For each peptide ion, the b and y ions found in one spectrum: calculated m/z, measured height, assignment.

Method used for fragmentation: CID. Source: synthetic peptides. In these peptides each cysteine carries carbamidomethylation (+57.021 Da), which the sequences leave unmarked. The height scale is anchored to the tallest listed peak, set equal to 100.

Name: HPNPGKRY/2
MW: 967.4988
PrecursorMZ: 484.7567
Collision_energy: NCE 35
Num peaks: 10
235.119 41 b2
349.162 3 b3
367.701 2 y6++
394.220 10 b7++
416.227 100 y7++
446.215 2 b4
466.277 12 y3
620.352 36 y5
734.394 39 y6
831.447 18 y7

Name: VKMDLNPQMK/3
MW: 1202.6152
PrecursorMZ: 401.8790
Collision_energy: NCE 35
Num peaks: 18
147.113 1 y1
228.171 6 b2
252.136 30 y4++
278.153 2 y2
294.165 4 b5++
309.157 10 y5++
351.186 44 b6++
359.211 1 b3
365.699 3 y6++
463.742 2 b8++
474.238 7 b4
488.733 28 y8++
503.265 100 y4
529.262 2 b9++
552.781 23 y9++
587.322 9 b5
617.308 6 y5
701.365 6 b6

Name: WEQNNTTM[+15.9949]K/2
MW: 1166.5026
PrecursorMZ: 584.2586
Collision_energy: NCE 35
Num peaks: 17
248.625 6 y4++
294.148 7 y2
316.129 34 b2
395.196 14 y3
426.698 16 y7++
444.188 23 b3
491.219 6 y8++
496.244 16 y4
558.231 28 b4
610.286 12 y5
672.274 5 b5
724.329 39 y6
773.321 4 b6
852.388 100 y7
874.369 1 b7
981.431 14 y8
1021.404 10 b8

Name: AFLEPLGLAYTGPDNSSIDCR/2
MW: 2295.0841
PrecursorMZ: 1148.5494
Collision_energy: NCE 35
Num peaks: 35
335.150 6 y2
450.177 7 y3
461.239 3 b4
563.261 8 y4
650.293 6 y5
671.376 7 b6
728.398 6 b7
737.325 8 y6
784.854 1 y14++
813.365 4 y15++
841.482 21 b8
851.368 14 y7
912.519 26 b9
918.433 100 y17++
966.395 4 y8
982.955 13 y18++
1039.497 6 y19++
1063.447 38 y9
1075.582 27 b10
1120.469 78 y10
1176.630 18 b11
1221.516 66 y11
1233.651 10 b12
1384.580 64 y12
1445.731 3 b14
1455.617 50 y13
1559.774 3 b15
1568.701 9 y14
1625.722 18 y15
1646.806 3 b16
1738.807 2 y16
1835.859 21 y17
1846.922 4 b18
1961.949 4 b19
1964.902 1 y18

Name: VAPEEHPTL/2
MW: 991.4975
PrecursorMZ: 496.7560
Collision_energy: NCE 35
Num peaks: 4
171.113 2 b2
411.703 100 y7++
447.222 2 y8++
822.399 16 y7

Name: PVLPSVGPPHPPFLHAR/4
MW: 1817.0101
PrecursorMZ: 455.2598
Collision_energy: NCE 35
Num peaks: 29
197.128 14 b2
246.156 1 y2
310.213 13 b3
322.187 2 y5++
383.215 4 y3
390.217 23 y10+++
407.265 2 b4
409.224 59 y11+++
419.240 20 y7++
442.247 7 y12+++
487.770 6 y8++
491.279 3 b10++
494.297 18 b5
496.299 2 y4
503.609 100 y14+++
524.961 2 b15+++
536.296 17 y9++
541.304 75 y15+++
584.822 53 y10++
593.366 5 b6
613.333 85 y11++
650.387 5 b7
661.866 4 b13++
662.867 9 y12++
706.383 9 y13++
718.408 1 b14++
740.420 1 y6
754.910 3 y14++
837.473 6 y7

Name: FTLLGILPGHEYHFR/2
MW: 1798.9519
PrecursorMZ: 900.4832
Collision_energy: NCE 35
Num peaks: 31
322.187 1 y2
362.207 1 b3
459.246 3 y3
475.292 2 b4
521.746 3 y8++
532.313 2 b5
578.288 2 y9++
622.310 6 y4
634.830 2 y10++
645.397 10 b6
663.341 5 y11++
671.364 10 b12++
719.883 4 y12++
751.352 6 y5
758.481 6 b7
776.425 7 y13++
813.427 1 b14++
826.949 2 y14++
855.534 3 b8
888.411 4 y6
945.433 5 y7
1042.485 100 y8
1049.614 2 b10
1155.569 33 y9
1178.657 3 b11
1268.653 5 y10
1325.675 15 y11
1341.720 3 b12
1438.759 2 y12
1478.779 1 b13
1625.848 2 b14

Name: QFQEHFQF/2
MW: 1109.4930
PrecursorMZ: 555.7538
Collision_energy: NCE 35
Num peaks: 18
166.086 22 y1
276.134 11 b2
294.145 9 y2
335.651 3 b5++
354.161 1 y5++
404.193 3 b3
409.185 18 b6++
418.190 4 y6++
441.213 9 y3
473.214 100 b7++
491.725 5 y7++
533.235 12 b4
578.272 7 y4
670.294 6 b5
707.315 8 y5
817.363 22 b6
835.373 11 y6
945.421 8 b7

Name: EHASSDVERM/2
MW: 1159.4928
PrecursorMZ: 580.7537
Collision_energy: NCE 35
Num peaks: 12
267.109 24 b2
306.159 12 y2
338.146 16 b3
435.202 12 y3
506.228 16 b9++
516.232 28 y9++
534.270 24 y4
627.237 8 b6
649.297 20 y5
736.329 32 y6
823.361 72 y7
894.399 100 y8